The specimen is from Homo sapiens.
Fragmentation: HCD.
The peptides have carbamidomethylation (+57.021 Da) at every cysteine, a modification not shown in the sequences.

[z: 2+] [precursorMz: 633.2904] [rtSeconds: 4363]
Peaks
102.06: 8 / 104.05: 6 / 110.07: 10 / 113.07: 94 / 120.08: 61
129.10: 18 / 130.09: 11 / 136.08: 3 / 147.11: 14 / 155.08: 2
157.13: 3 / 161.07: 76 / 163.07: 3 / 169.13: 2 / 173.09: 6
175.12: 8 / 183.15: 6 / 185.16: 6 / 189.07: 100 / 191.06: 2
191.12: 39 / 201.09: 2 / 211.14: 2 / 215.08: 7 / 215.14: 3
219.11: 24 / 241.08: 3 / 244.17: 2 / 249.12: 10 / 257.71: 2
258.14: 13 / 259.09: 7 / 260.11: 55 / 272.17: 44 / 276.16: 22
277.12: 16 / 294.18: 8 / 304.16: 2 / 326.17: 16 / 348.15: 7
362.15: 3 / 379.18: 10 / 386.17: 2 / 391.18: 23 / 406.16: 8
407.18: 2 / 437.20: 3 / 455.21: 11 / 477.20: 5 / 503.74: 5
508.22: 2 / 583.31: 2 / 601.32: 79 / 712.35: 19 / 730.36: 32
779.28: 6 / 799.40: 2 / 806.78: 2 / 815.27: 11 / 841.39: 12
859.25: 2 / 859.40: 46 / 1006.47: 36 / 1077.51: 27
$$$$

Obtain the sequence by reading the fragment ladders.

Since the precursor at m/z 633.2904 has charge 2+, its neutral mass is 1264.566 Da.

y ladder as read from the C-terminus, with water plus a proton (19.018) as the base:
y1 147.11: +128.09 = K
y2 276.16: +129.05 = E
y3 391.18: +115.02 = D
y5 601.32: +210.14 = possibly L/I + P (order not shown)
y6 730.36: +129.04 = E
y7 859.40: +129.04 = E
y8 1006.47: +147.07 = F
y9 1077.51: +71.04 = A
Last y -> MH+ (whole peptide): 188.06 = possibly G + M, or S + T (order not shown)

From a start of one proton (1.007), the b ions read from the N-terminal end:
b2 189.07: +188.06 = possibly G + M, or S + T (order not shown)
b3 260.11: +71.04 = A
b4 407.18: +147.07 = F

What the steps support is <gap 188.06>AFEE<gap 210.14>DEK; they leave the rest open.

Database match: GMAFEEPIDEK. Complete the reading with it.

188.06: GM, 188.062 by calculation
210.14: PI, 210.137 by calculation
Peptide mass: 1264.565 Da (calculated).

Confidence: confident, 99%
Peak identities: 147.11 = y1, 276.16 = y2, 391.18 = y3, 601.32 = y5, 730.36 = y6, 859.40 = y7, 1006.47 = y8, 503.74 = y8++, 1077.51 = y9, 189.07 = b2, 260.11 = b3, 407.18 = b4, 129.10 = y1-H2O, 130.09 = y1-NH3, 258.14 = y2-H2O, 583.31 = y5-H2O, 712.35 = y6-H2O, 841.39 = y7-H2O, 161.07 = a2, 379.18 = a4, 183.15 = PI-CO internal, 191.12 = AF-CO internal, 211.14 = PI internal, 219.11 = AF internal, 241.08 = EE-H2O internal, 249.12 = FE-CO internal, 259.09 = EE internal, 277.12 = FE internal, 326.17 = PID internal, 348.15 = AFE internal, 406.16 = FEE internal, 455.21 = EPID internal, 477.20 = AFEE internal, 102.06 = Imm-E, 104.05 = Imm-M, 120.08 = Imm-F